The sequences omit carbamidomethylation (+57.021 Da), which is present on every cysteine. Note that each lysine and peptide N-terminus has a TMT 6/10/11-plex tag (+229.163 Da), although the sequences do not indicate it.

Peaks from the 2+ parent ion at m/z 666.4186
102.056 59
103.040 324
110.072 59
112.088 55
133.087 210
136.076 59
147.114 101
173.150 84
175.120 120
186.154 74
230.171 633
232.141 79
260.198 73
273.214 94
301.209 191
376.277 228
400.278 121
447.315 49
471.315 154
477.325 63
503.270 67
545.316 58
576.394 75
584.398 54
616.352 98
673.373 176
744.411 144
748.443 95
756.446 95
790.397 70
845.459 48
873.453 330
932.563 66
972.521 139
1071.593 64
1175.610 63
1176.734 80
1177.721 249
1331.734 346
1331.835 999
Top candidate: AELLAQTK (confidence 0.65); GIAVGDLTK (confidence 0.10)
More than one peptide fits the precursor and some of the fragments.
Neutral mass: 1330.823 Da
Fragment ions (best match): precursor+ at 1331.835, intact tag at 230.171, y1+ at 376.277, b1+ at 301.209, a1+ at 273.214, y2+ at 477.325, E immonium at 102.056

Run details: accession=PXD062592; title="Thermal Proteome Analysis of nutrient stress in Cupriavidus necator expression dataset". The sample was prepared from Cupriavidus necator H16. Sample details: strain: H16; material: cells. Protease used: trypsin. Recorded on Q Exactive. These are deconvoluted peaks, so an ion of higher charge, the precursor included, can appear at its 1+ m/z.